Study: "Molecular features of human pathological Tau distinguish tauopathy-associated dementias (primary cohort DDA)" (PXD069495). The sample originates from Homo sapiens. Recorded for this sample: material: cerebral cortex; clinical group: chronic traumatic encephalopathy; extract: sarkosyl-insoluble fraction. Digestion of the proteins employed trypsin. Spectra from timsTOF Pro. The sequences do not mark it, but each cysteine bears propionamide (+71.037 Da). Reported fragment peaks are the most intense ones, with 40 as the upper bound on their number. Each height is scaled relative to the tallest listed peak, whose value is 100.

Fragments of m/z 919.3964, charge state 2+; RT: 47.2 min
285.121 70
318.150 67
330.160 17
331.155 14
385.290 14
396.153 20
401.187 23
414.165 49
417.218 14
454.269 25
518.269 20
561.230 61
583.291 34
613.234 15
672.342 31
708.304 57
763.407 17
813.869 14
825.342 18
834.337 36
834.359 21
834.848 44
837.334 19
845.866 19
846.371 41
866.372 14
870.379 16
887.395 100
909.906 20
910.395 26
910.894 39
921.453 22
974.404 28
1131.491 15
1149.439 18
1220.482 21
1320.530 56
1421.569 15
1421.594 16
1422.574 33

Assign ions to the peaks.
285.121,y2 +HE
414.165,y3 +E
561.230,y4 +F
708.304,y5 +F
837.334,y6 +E
974.404,y7 +H
1320.530,y10 +TAC
1421.569,y11 +T
834.337,y13++ +M[Oxidation]V
318.150,b3 +VAM[Oxidation]
417.218,b4 +V
518.269,b5 +T
845.866,b14++
396.153,y3-H2O
825.342,y13-H2O++
454.269,b5-CH4SO
672.342,b7-H2O
846.371,b8-H2O
887.395,prec-CH4SO++
910.395,prec-H2O++
910.894,prec-NH3++

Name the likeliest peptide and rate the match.
VAM[Oxidation]VTTACHEFFEHE
Confidence in the match: confident, 99%

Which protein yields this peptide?
Protein S100-B (S100B, P04271), residues 78 to 92.